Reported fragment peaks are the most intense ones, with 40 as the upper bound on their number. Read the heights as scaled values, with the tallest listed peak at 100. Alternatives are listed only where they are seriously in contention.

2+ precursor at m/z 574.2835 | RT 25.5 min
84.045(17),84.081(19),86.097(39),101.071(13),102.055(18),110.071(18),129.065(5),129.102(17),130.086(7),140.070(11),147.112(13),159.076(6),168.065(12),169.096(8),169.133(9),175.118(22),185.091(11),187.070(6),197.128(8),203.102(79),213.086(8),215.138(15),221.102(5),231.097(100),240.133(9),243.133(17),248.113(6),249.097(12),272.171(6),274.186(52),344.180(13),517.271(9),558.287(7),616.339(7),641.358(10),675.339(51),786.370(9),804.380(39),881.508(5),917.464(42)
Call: TELETGQDVR [very high, 99%]
Mods: none; Elemental formula: C46H78N14O20; Monoisotopic mass: 1146.5517 Da; Cleavages seen: 6 of 9; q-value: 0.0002; Organism: Sparus aurata; Observed mass: 1146.552 Da
Peak identities: 175.118 is y1 | 274.186 is y2 | 517.271 is y4 | 675.339 is y6 | 804.380 is y7 | 917.464 is y8 | 231.097 is b2 | 344.180 is b3 | 786.370 is y7-H2O | 213.086 is b2-H2O | 203.102 is a2 | 159.076 is int. TG | 215.138 is int. EL-CO | 243.133 is int. EL | 84.045 is immonium E-H2O | 86.097 is immonium L/I | 101.071 is immonium Q | 102.055 is immonium E

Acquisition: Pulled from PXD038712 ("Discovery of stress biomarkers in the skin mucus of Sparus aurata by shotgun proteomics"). Sample origin: Sparus aurata. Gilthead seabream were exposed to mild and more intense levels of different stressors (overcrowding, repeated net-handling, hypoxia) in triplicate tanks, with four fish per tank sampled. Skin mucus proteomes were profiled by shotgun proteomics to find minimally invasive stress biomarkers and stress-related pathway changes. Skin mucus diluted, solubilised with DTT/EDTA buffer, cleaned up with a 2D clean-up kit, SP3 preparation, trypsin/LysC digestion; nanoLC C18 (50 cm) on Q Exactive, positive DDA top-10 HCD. Sample conditions: material: skin mucus; treatment: hypoxia. For digestion, trypsin was used. The instrument in this experiment was Q Exactive.